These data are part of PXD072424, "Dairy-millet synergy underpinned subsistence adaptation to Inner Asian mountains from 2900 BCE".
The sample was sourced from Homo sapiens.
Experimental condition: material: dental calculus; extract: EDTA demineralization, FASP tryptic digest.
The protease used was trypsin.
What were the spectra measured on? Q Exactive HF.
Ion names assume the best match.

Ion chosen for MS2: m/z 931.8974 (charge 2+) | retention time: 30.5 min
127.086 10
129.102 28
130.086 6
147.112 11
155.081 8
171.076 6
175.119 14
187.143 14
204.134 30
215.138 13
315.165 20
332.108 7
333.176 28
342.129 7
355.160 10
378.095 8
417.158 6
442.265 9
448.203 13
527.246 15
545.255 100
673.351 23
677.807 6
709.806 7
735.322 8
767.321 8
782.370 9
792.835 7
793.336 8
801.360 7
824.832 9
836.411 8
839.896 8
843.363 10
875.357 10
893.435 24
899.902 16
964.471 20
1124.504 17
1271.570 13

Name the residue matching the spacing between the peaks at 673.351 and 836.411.
The step is 163.060; tyrosine (Y) has residue mass 163.063 and matches it.

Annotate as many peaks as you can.
- 147.112: y1+ +K
- 204.134: y2+ +G
- 333.176: y3+ +E
- 448.203: y4+ +D
- 545.255: y5+ +P
- 673.351: y6+ +K
- 836.411: y7+ +Y
- 893.435: y8+ +G
- 964.471: y9+ +A
- 1124.504: y10+ +C[Carbamidomethyl]
- 1271.570: y11+ +F
- 709.806: y12++ +M[Oxidation]
- 767.321: y13++ +N[Deamidated]
- 824.832: y14++ +D
- 875.357: y15++ +T
- 215.138: b2+ +IT
- 129.102: y1-H2O+
- 130.086: y1-NH3+
- 315.165: y3-H2O+
- 527.246: y5-H2O+
- 677.807: y12-CH4SO++
- 735.322: y13-CH4SO++
- 792.835: y14-CH4SO++
- 843.363: y15-CH4SO++
- 187.143: a2+
- 899.902: precursor-CH4SO++
- 332.108: internal-TDN[Deamidated]
- 342.129: internal-PDE
- 378.095: internal-DN[Deamidated]M[Oxidation]
- 793.336: y14-CH4SO++ isotope

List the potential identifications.
ITDN[Deamidated]M[Oxidation]FC[Carbamidomethyl]AGYKPDEGK, 99%